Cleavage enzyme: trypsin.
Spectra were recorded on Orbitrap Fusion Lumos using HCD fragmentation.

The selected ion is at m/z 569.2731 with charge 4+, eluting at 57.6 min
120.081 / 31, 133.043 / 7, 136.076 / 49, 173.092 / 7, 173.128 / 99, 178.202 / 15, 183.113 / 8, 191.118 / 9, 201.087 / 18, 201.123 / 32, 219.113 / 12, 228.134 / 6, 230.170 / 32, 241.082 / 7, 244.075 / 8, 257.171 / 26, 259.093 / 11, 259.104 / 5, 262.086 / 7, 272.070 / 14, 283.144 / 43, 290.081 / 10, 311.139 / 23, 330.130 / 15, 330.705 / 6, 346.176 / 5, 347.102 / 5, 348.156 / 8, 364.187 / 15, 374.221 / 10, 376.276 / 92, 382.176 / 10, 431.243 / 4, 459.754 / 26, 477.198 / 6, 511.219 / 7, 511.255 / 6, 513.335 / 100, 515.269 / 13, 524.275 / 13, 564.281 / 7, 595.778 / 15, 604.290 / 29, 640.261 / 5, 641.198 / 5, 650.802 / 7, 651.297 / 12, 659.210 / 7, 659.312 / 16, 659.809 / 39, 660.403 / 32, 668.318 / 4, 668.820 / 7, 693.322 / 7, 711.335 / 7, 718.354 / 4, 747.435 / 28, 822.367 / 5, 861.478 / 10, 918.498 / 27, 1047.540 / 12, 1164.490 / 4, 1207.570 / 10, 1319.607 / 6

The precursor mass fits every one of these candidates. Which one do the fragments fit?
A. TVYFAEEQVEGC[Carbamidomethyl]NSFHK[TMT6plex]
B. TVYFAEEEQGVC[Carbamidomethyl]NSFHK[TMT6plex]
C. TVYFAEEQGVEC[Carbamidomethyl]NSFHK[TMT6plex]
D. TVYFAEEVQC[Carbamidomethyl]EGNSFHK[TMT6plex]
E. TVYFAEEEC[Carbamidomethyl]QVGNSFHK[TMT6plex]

Chosen: D (TVYFAEEVQC[Carbamidomethyl]EGNSFHK[TMT6plex]).

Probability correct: 0.99
Fragment ions: 376.276 y1, 513.335 y2, 257.171 y2^2, 660.403 y3, 330.705 y3^2, 747.435 y4, 374.221 y4^2, 861.478 y5, 431.243 y5^2, 918.498 y6, 459.754 y6^2, 1047.540 y7, 524.275 y7^2, 1207.570 y8, 604.290 y8^2, 668.318 y9^2, 201.123 b2, 364.187 b3, 511.255 b4, 711.335 b6, 515.269 y7-H2O^2, 595.778 y8-NH3^2, 659.312 y9-H2O^2, 659.809 y9-NH3^2, 183.113 b2-H2O, 346.176 b3-H2O, 564.281 b5-H2O, 693.322 b6-H2O, 822.367 b7-H2O, 173.128 a2, 173.092 internal AE-CO, 191.118 internal FA-CO, 201.087 internal AE, 219.113 internal FA, 228.134 internal VQ, 241.082 internal EE-H2O, 259.093 internal EE, 259.104 internal GNS, 262.086 internal C[Carbamidomethyl]E-CO, 272.070 internal C[Carbamidomethyl]E-H2O, 283.144 internal YF-CO, 290.081 internal C[Carbamidomethyl]E, 311.139 internal YF, 330.130 internal AEE, 347.102 internal C[Carbamidomethyl]EG, 348.156 internal FAE, 382.176 internal YFA, 477.198 internal FAEE, 511.219 internal YFAE, 120.081 Imm-F, 133.043 Imm-C(cam), 136.076 Imm-Y, 230.170 intact tag, 668.820 y9^2+i